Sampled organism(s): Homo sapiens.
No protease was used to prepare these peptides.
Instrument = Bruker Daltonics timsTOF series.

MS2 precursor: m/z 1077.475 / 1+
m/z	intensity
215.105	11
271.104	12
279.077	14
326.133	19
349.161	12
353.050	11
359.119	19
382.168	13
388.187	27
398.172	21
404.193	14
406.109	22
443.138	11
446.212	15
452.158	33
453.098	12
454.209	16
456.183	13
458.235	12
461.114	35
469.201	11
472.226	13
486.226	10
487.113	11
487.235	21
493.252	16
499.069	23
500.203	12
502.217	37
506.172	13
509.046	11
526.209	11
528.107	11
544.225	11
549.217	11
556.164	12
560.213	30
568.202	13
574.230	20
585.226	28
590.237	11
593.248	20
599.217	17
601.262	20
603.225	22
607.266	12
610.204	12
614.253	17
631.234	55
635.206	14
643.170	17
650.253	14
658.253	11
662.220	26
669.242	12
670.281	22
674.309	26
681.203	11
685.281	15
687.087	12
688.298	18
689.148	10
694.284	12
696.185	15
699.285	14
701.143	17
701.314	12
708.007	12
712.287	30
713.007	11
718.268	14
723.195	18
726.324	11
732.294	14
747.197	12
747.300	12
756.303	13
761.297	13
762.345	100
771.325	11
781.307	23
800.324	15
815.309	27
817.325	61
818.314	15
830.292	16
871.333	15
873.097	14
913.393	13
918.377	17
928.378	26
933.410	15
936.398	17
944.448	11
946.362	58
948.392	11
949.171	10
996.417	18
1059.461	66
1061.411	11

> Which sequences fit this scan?
WEAVDESEL
ID confidence: 99%

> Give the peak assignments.
- 458.235: a4
- 486.226: b4
- 574.230: y5-H2O
- 601.262: b5
- 712.287: b6-H2O
- 762.345: y7
- 817.325: b7
- 918.377: a8
- 928.378: b8-H2O
- 946.362: b8
- 1059.461: prec-H2O